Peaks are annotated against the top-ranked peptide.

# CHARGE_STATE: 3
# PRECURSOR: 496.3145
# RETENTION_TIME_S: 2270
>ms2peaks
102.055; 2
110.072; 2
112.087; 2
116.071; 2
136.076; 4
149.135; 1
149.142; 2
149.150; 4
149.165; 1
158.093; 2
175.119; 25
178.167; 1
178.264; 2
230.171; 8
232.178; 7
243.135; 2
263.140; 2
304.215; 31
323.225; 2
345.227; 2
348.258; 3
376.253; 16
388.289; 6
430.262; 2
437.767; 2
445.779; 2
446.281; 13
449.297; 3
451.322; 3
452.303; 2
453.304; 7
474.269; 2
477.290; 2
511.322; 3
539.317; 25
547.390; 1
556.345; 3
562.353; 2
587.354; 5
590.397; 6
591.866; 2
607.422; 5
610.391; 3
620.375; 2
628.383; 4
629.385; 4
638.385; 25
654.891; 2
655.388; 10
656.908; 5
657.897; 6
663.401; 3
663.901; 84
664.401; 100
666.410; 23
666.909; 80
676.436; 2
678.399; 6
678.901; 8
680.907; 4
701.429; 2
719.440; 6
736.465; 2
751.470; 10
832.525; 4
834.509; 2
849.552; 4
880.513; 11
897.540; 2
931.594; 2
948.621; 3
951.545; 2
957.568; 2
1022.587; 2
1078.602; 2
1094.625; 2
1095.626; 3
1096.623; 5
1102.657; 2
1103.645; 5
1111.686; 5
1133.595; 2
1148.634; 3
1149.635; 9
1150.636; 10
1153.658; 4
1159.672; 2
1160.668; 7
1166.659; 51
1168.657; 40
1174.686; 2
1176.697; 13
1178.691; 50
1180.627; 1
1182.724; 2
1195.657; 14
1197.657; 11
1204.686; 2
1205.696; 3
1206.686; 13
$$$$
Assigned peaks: y(1) (175.12), y(2) (607.42), y(2)²⁺ (304.22), y(3) (736.47), y(4) (849.55), y(5) (948.62), y(6) (1111.69), y(6)²⁺ (556.35), b(1) (376.25), b(2) (539.32), b(3) (638.39), b(4) (751.47), b(5) (880.51), b(6)²⁺ (656.91), y(1)-NH3 (158.09), y(2)-NH3 (590.40), y(3)-NH3 (719.44), y(4)-NH3 (832.53), y(5)-NH3 (931.59), b(3)-H2O (620.38), a(1) (348.26), a(2) (511.32), a(3) (610.39), imm E (102.06), imm R-NH3 (112.09), imm Y (136.08)
Best hit: [TMTpro]-AYVLEK[TMTpro]R [confident]
Mods: a TMTpro tag on the N-terminus and a TMTpro tag on K6
Theoretical neutral mass: 1485.9164 Da
Mass error: +3.5 ppm
Matched intensity: 23%
Bonds covered: 6 of 6
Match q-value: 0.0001
Protein: Titin (Ttn, A2ASS6)
Observed mass: 1485.922 Da
Order not shown by the fragments: none

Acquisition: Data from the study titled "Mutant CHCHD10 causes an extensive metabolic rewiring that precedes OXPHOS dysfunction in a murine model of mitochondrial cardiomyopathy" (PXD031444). Sampled organism(s): Mus musculus. Sample details: material: heart. The proteins were cleaved with trypsin. How were the spectra acquired? On Orbitrap Fusion Lumos, using HCD.